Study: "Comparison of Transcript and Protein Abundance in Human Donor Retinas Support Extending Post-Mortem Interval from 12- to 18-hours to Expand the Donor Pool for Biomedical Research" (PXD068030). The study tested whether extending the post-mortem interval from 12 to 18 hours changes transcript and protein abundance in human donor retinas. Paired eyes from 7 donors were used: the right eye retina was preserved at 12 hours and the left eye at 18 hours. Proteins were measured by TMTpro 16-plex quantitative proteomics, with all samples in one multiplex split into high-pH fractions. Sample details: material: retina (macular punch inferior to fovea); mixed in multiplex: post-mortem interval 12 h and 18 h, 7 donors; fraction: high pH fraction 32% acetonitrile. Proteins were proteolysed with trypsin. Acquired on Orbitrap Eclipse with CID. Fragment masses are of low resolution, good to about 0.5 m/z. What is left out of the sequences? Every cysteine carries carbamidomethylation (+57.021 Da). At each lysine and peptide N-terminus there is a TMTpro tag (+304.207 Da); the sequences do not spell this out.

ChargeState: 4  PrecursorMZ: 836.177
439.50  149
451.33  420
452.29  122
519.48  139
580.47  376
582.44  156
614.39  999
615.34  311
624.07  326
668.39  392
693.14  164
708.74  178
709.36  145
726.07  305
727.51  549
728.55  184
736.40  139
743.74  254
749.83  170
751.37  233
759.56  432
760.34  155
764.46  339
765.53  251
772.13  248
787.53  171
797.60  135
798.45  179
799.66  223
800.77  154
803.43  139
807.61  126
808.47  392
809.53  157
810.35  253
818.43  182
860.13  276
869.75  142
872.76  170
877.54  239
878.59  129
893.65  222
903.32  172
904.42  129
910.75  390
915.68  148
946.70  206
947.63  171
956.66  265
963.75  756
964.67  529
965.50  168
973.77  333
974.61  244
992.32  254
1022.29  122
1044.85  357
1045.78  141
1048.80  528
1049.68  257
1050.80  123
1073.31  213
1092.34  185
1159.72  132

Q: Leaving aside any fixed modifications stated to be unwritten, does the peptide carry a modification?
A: No, none.

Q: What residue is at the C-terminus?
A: Lysine, i.e. K.

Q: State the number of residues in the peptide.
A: The peptide is 25 residues long.

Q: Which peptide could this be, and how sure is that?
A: AMSAVLCCGPVFDNVGLSPDGYLYK (confidence 0.99)

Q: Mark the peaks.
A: 451.33 = y1, 614.39 = y2, 727.51 = y3, 1159.72 = y7, 580.47 = y7++, 624.07 = y8++, 946.70 = y14++, 1044.85 = y16++, 1073.31 = y17++, 764.46 = b5, 877.54 = b6, 799.66 = b12++, 963.75 = b15++, 992.32 = b16++, 1048.80 = b17++, 1092.34 = b18++, 452.29 = y1 isotope, 615.34 = y2 isotope, 728.55 = y3 isotope, 878.59 = b6 isotope

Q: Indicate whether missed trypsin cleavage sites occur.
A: Zero missed sites.

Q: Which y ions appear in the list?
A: y1, y2, y3, y7, y8, y14, y16 and y17.